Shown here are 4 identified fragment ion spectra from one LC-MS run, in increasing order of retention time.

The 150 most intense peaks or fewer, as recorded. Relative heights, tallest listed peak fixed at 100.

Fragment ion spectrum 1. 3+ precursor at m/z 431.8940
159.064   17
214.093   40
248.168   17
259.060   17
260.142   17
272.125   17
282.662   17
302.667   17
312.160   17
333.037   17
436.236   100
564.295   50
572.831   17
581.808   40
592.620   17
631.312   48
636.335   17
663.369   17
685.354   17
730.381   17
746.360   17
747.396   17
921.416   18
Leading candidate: MKIEEVQSTTK (good, 90%)
Mods: none; Calculated monoisotopic mass: 1292.6646 Da; Error: -3.4 ppm; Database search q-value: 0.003; Source protein: RuvB-like helicase (LOC101488434, Q9M3Z6)
Fragment ions: 260.142 is b2 | 436.236 is y4 | 564.295 is y5 | 581.808 is y10²⁺ | 631.312 is b5 | 663.369 is y6 | 730.381 is b6

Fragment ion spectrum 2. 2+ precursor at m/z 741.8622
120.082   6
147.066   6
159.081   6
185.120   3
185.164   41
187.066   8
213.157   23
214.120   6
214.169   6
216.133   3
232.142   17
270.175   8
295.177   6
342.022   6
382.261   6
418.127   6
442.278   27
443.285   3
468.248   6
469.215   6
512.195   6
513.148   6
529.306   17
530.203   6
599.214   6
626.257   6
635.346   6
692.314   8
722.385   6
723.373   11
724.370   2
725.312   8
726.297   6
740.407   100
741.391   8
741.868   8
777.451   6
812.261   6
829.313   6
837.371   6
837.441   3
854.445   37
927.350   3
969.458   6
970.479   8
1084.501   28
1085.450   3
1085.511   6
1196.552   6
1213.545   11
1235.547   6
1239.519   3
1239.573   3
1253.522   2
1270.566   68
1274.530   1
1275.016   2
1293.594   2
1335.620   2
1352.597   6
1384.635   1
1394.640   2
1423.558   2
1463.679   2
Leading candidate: VLGEDDNPNSPIGR (firm, 99%)
Mods: none; Calculated monoisotopic mass: 1481.7110 Da; Error: -0.8 ppm; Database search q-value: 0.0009; Source protein: Clavaminate synthase-like protein At3g21360 (LOC101496461, A0A1S2XBH3)
Fragment ions: 185.164 is a2 | 213.157 is b2 | 232.142 is y2 | 442.278 is y4 | 443.285 is y4 13C | 529.306 is y5 | 722.385 is y7-H2O | 723.373 is y7-NH3 | 724.370 is y7-NH3 13C | 725.312 is b7-H2O | 726.297 is b7-NH3 | 741.868 is p²⁺ | 854.445 is y8 | 969.458 is y9 | 1084.501 is y10 | 1085.511 is y10 13C | 1213.545 is y11 | 1253.522 is y12-NH3 | 1270.566 is y12

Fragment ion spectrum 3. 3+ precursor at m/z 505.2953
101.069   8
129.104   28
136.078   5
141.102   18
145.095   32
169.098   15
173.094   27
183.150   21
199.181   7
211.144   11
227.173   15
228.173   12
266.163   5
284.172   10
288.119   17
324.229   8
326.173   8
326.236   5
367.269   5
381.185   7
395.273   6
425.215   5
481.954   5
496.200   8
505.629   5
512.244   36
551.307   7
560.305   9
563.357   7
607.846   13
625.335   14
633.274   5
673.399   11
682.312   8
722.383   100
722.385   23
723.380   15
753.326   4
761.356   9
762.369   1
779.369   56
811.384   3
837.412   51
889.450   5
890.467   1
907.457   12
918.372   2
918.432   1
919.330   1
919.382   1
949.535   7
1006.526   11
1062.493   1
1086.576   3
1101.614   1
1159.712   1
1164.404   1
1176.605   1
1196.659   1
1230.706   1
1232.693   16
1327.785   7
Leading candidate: APILIVKPPEGDHK (firm, 99%)
Mods: none; Calculated monoisotopic mass: 1512.8664 Da; Error: -1.5 ppm; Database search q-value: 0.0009; Source protein: Universal stress protein A-like protein isoform X1 (LOC101491895, A0A1S3EBM6)
Fragment ions: 141.102 is a2 | 169.098 is b2 | 284.172 is y2 | 324.229 is internal-PIL | 367.269 is a4 | 381.185 is y3-H2O | 395.273 is b4 | 496.200 is internal-PPEGD | 551.307 is y10-H2O²⁺ | 560.305 is y10²⁺ | 607.846 is y11-H2O²⁺ | 673.399 is y12²⁺ | 682.312 is y6 | 761.356 is y7-H2O | 779.369 is y7 | 889.450 is y8-H2O | 907.457 is y8 | 1006.526 is y9 | 1101.614 is y10-H2O | 1230.706 is b12 | 1232.693 is y11 | 1327.785 is y12-H2O

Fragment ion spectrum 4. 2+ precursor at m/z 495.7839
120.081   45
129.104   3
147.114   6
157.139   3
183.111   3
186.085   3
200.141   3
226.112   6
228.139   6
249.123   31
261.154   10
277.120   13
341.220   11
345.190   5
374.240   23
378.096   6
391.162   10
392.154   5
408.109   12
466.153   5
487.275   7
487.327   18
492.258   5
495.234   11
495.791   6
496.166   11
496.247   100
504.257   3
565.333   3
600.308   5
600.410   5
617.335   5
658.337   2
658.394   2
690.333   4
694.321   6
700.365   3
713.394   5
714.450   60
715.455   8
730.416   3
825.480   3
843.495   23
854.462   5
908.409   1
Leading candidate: FENLILNK (firm, 99%)
Mods: none; Calculated monoisotopic mass: 989.5546 Da; Error: -1.3 ppm; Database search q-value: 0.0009; Source protein: Leucine aminopeptidase 1-like (LOC101488227, A0A1S2YP09)
Fragment ions: 120.081 is imm(F) | 129.104 is y1-H2O | 147.114 is y1 | 249.123 is a2 | 261.154 is y2 | 277.120 is b2 | 341.220 is internal-NLI | 374.240 is y3 | 391.162 is b3 | 487.275 is p-NH3²⁺ | 487.327 is y4 | 504.257 is b4 | 600.308 is b5-NH3 | 600.410 is y5 | 617.335 is b5 | 713.394 is b6-NH3 | 714.450 is y6 | 715.455 is y6 13C | 730.416 is b6 | 825.480 is y7-H2O | 843.495 is y7

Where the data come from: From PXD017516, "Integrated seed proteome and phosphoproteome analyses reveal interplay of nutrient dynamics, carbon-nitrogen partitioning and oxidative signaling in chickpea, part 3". Organism of origin: Cicer arietinum. Experimental condition: material: seed; extract: TiO2 phosphopeptide enrichment. Peptides were generated by digestion with trypsin. Mass spectrometer used: TripleTOF 6600.